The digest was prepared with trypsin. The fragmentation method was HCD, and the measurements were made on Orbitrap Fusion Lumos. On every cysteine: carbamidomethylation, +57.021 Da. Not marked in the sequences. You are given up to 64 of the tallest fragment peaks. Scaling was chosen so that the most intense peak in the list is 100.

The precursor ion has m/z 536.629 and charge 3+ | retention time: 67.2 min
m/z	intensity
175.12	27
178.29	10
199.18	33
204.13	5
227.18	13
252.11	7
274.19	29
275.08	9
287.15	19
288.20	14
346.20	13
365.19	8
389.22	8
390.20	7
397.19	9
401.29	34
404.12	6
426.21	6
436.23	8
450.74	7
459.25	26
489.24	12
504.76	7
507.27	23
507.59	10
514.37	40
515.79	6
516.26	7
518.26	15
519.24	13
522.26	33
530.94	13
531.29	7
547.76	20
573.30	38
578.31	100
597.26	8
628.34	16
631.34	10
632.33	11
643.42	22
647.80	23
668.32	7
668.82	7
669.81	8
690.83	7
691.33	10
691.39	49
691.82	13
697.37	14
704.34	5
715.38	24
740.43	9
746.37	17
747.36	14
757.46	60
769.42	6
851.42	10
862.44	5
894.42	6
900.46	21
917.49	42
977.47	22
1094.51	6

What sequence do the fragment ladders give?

With m/z 536.629 and charge 3+, the precursor has a neutral mass of 1606.865 Da.

y fragments, read from the C-terminus, starting with one water and one proton (19.018):
y1 175.12: +156.10 = R
y2 288.20: +113.08 = L/I
y3 401.29: +113.09 = L/I
y4 514.37: +113.08 = L/I
y5 643.42: +129.05 = E
y6 757.46: +114.04 = N
y7 917.49: +160.03 = C(+57.02)
Last y ion to whole peptide (MH+): 690.38 = a gap of unknown composition

b series read N-terminus first; origin at a proton (1.007):
b2 252.11: +251.10 = perhaps H + N (order unknown)
b3 365.19: +113.08 = L/I
b4 436.23: +71.04 = A
b5 507.27: +71.04 = A
b6 578.31: +71.04 = A
b7 691.39: +113.08 = L/I
b8 851.42: +160.03 = C(+57.02)
b10 1094.51: +243.09 = perhaps D + Q, or E + N, or G + W (order unknown)

Result: [251.10]LAAALCNELLLR, incomplete where a mass is shown. Leu and Ile weigh the same, so both are written L.

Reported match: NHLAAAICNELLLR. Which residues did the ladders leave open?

NH accounts for the 251.10 gap (calc. 251.102).
Whole peptide: calculated 1606.861 Da, measured 1606.865.

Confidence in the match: high
What each peak is: 175.12 y1; 288.20 y2; 401.29 y3; 514.37 y4; 643.42 y5; 757.46 y6; 917.49 y7; 459.25 y7^2+; 515.79 y8^2+; 252.11 b2; 365.19 b3; 436.23 b4; 507.27 b5; 578.31 b6; 691.39 b7; 346.20 b7^2+; 851.42 b8; 426.21 b8^2+; 1094.51 b10; 547.76 b10^2+; 740.43 y6-NH3; 900.46 y7-NH3; 450.74 y7-NH3^2+; 199.18 int(LL-CO); 227.18 int(LL); 275.08 int(CN); 404.12 int(CNE)
Probably mixed in: LRGETASFDIEANGK, 3+, precursor 536.61. Ions: 204.13 y2; 389.22 y4; 518.26 y5; 628.34 b6; 631.34 y6; 715.38 b7; 746.37 y7; 862.44 b8; 977.47 b9